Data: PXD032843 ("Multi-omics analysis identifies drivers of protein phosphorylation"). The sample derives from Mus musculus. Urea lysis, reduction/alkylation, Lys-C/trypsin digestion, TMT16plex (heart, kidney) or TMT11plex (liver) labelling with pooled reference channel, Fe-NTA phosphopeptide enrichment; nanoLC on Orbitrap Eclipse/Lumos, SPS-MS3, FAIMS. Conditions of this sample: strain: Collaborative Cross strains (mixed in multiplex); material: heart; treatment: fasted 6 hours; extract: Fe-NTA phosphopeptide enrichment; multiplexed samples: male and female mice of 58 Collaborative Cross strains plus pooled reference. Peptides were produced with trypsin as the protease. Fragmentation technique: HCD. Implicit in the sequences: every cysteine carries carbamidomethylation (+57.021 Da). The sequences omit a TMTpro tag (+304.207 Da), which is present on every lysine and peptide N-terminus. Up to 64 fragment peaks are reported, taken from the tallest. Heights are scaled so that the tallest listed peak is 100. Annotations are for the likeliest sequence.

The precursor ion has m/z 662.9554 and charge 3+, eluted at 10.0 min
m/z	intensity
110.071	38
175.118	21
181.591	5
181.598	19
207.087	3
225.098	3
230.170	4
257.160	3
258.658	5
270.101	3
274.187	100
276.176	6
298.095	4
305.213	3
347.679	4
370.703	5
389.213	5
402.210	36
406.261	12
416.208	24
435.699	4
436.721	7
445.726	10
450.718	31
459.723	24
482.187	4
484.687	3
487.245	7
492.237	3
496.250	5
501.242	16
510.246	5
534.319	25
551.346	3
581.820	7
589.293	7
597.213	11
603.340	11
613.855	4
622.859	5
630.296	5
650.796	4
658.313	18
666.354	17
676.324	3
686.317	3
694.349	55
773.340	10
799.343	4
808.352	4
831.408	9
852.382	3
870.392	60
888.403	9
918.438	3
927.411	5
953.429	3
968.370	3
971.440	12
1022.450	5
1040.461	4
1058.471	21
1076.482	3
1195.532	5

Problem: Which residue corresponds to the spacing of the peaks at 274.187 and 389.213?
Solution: The match is aspartate (D): gap 115.026, residue mass 115.027.

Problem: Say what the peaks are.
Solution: 110.071 [immonium H], 175.118 [y1], 207.087 [int HS-H2O], 225.098 [int HS], 257.160 [y2-NH3], 270.101 [int CH-CO], 274.187 [y2], 298.095 [int CH], 305.213 [whole tag], 389.213 [y3], 406.261 [b1], 416.208 [b4++], 435.699 [y8-H3PO4++], 450.718 [b5-H2O++], 459.723 [b5++], 484.687 [y8++], 501.242 [b6-H2O++], 510.246 [b6++], 534.319 [b2], 589.293 [y5], 630.296 [prec-H3PO4+++], 650.796 [b9-H3PO4++], 658.313 [y6-H3PO4], 666.354 [a3], 686.317 [b10-H3PO4++], 694.349 [b3], 773.340 [y7-H3PO4], 808.352 [b12-H3PO4++], 831.408 [b4], 870.392 [y8-H3PO4], 918.438 [b5], 968.370 [y8], 971.440 [y9-H3PO4], 1058.471 [y10-H3PO4], 1195.532 [y11-H3PO4]

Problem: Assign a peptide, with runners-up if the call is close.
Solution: TQCHSTPDS[+79.9663]AEDVR
Probability: 99%

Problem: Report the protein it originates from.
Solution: Alpha-2-HS-glycoprotein (Ahsg, P29699), residues 130 to 143.

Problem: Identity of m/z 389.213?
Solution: The peak at m/z 389.213 is the ion y3, which here means the last 3 residues (DVR), charge 1+.

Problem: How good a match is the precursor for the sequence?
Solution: Theory gives m/z 662.9564; the error is then -1.6 ppm.

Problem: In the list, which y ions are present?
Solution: y1, y2, y3, y5 and y8.